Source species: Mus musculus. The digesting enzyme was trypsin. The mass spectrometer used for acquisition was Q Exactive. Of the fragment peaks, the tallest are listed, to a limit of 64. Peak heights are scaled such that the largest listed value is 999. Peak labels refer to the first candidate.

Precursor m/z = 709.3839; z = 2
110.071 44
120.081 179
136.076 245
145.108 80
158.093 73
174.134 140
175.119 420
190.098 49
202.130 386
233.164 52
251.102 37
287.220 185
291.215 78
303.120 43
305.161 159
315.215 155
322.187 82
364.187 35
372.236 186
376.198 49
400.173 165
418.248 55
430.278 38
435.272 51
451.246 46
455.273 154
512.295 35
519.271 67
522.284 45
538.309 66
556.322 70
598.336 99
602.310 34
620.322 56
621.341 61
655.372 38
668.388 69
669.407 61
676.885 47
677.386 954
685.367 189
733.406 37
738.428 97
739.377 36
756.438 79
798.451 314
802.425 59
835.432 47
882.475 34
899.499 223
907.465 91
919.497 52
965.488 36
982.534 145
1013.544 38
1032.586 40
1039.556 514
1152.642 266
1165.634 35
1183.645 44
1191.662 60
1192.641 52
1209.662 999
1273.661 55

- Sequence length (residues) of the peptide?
  Residues: 11.

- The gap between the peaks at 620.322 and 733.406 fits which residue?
  The gap equals 113.084 and corresponds to leucine or isoleucine (L/I), which has a residue mass of 113.084.

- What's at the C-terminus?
  It is arginine (R).

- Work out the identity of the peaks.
  * 175.119 = y1 +R
* 322.187 = y2 +F
* 435.272 = y3 +L
* 598.336 = y4 +Y
* 685.367 = y5 +S
* 798.451 = y6 +L
* 899.499 = y7 +T
* 202.130 = b1 +[iTRAQ4plex]-G
* 315.215 = b2 +L
* 372.236 = b3 +G
* 519.271 = b4 +M[Oxidation]
* 620.322 = b5 +T
* 733.406 = b6 +L
* 158.093 = y1-17
* 305.161 = y2-17
* 418.248 = y3-17
* 882.475 = y7-17
* 982.534 = y8-64
* 1039.556 = y9-64
* 1152.642 = y10-64
* 455.273 = b4-64
* 556.322 = b5-64
* 602.310 = b5-18
* 669.407 = b6-64
* 756.438 = b7-64
* 802.425 = b7-18
* 919.497 = b8-64
* 965.488 = b8-18
* 1032.586 = b9-64
* 174.134 = a1
* 287.220 = a2
* 677.386 = p-64(2+)
* 251.102 = internal SY
* 364.187 = internal LSY
* 120.081 = F immonium
* 136.076 = Y immonium
* 145.108 = tag ion

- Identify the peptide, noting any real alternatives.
  [iTRAQ4plex]-GLGM[Oxidation]TLSYLFR
Chance of being right: 99%
Other contenders: n/a

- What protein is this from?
  NADH dehydrogenase [ubiquinone] iron-sulfur protein 8, mitochondrial (Ndufs8, Q8K3J1), residues 69 to 79.

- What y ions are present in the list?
  y1, y2, y3, y4, y5, y6 and y7.